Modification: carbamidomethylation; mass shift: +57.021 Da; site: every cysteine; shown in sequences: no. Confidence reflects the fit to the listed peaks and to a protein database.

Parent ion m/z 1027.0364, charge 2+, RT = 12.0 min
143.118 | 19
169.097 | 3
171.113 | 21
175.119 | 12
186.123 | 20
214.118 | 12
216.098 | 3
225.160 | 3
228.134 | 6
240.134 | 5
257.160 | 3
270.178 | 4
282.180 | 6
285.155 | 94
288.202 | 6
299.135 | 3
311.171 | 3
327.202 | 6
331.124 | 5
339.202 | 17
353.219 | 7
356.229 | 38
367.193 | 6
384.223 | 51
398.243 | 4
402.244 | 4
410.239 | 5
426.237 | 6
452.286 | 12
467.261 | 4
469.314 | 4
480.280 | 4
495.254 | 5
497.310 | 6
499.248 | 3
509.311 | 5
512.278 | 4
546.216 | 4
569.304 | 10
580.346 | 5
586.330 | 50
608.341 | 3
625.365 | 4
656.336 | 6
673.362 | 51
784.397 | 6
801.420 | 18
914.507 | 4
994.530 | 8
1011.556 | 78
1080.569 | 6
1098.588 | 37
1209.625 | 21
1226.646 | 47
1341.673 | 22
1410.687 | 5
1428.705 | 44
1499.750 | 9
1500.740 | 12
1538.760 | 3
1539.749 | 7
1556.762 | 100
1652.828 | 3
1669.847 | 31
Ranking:
1) GLNVIGASDQSPLQSPSNLR, 0.99
Monoisotopic mass: 2052.0600 Da
Share of listed intensity explained: 91%
Observed mass: 2052.058 Da
Order not fixed by the main ion series: G1-L2, P16-S17
What each peak is: 143.118 is a2 | 171.113 is b2 | 175.119 is y1 | 186.123 is int. NV-CO | 214.118 is int. NV | 216.098 is int. QS | 228.134 is int. LN | 257.160 is a3 | 285.155 is b3 | 288.202 is y2 | 299.135 is int. PSN | 327.202 is int. LNV | 331.124 is int. SDQ | 339.202 is int. PLQ | 356.229 is a4 | 367.193 is b4-NH3 | 384.223 is b4 | 402.244 is y3 | 426.237 is int. QSPL | 469.314 is a5 | 480.280 is b5-NH3 | 497.310 is b5 | 569.304 is y5-NH3 | 586.330 is y5 | 608.341 is b7-NH3 | 625.365 is b7 | 656.336 is y6-NH3 | 673.362 is y6 | 784.397 is y7-NH3 | 801.420 is y7 | 914.507 is y8 | 994.530 is y9-NH3 | 1011.556 is y9 | 1080.569 is y10-H2O | 1098.588 is y10 | 1209.625 is y11-NH3 | 1226.646 is y11 | 1341.673 is y12 | 1410.687 is y13-H2O | 1428.705 is y13 | 1499.750 is y14 | 1538.760 is y15-H2O | 1539.749 is y15-NH3 | 1556.762 is y15 | 1652.828 is y16-NH3 | 1669.847 is y16

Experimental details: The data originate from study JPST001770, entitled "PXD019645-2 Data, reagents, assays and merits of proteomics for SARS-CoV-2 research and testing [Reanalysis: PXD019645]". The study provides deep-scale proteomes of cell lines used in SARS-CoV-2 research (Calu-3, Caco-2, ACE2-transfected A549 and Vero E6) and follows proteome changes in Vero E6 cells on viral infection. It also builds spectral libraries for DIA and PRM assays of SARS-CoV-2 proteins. Digested with trypsin. The instrument used was Orbitrap Fusion Lumos.